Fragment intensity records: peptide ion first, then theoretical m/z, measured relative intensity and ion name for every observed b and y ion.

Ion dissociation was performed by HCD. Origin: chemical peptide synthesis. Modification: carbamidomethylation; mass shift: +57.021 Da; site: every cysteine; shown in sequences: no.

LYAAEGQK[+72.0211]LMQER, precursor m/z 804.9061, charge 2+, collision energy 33
175.119	100	y1+
277.155	29	b2+
348.192	19	b3+
432.220	15	y3+
563.261	16	y4+
605.293	11	b6+
653.329	27	b11++
676.345	20	y5+
876.461	19	y6+
1004.519	11	y7+
1061.541	38	y8+
1190.583	15	y9+
1261.620	20	y10+
1305.651	12	b11+
1332.658	28	y11+

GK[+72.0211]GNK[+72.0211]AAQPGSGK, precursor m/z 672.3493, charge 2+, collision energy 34
147.113	5	y1+
204.134	10	y2+
258.145	18	b2+
291.166	7	y3+
315.166	12	b3+
348.188	5	y4+
429.209	4	b4+
445.241	100	y5+
515.270	2	y10++
573.299	4	y6+
629.325	6	b5+
644.336	14	y7+
700.362	4	b6+
715.373	20	y8+
771.400	3	b7+
899.458	2	b8+
915.489	8	y9+
1029.532	6	y10+
1086.554	25	y11+

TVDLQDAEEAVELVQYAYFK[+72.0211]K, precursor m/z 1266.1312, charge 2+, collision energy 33
201.123	49	b2+
316.150	100	b3+
347.229	53	y2+
657.361	43	y4+
728.398	37	y5+
891.461	38	y6+

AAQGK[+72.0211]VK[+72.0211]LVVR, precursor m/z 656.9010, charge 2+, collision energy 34
143.081	11	b2+
175.119	54	y1+
271.140	7	b3+
274.187	12	y2+
328.162	5	b4+
373.256	18	y3+
486.340	25	y4+
528.278	5	b5+
627.346	4	b6+
686.456	55	y5+
785.524	71	y6+
985.640	21	y7+
1042.662	100	y8+
1170.720	15	y9+

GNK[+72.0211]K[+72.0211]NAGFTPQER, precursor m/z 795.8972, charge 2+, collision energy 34
172.072	6	b2+
175.119	22	y1+
304.162	6	y2+
372.188	79	b3+
432.220	5	y3+
529.273	86	y4+
572.304	9	b4+
630.321	37	y5+
757.384	4	b6+
777.389	19	y6+
834.410	86	y7+
905.448	52	y8+
1019.490	100	y9+
1219.607	42	y10+
1419.723	3	y11+

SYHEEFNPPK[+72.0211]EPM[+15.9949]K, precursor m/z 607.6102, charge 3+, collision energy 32
147.113	62	y1+
251.103	4	b2+
259.106	2	b4++
294.148	3	y2+
388.162	10	b3+
391.201	40	y3+
397.161	2	b6++
409.210	16	y6++
454.183	6	b7++
457.736	100	y7++
502.709	1	b8++
514.758	4	y8++
517.204	22	b4+
520.244	12	y4+
646.247	37	b5+
715.815	3	b11++
720.360	8	y5+
793.315	22	b6+
817.412	48	y6+
837.859	1	b13++
907.358	33	b7+
914.465	26	y7+
1101.464	1	b9+
1175.577	1	y9+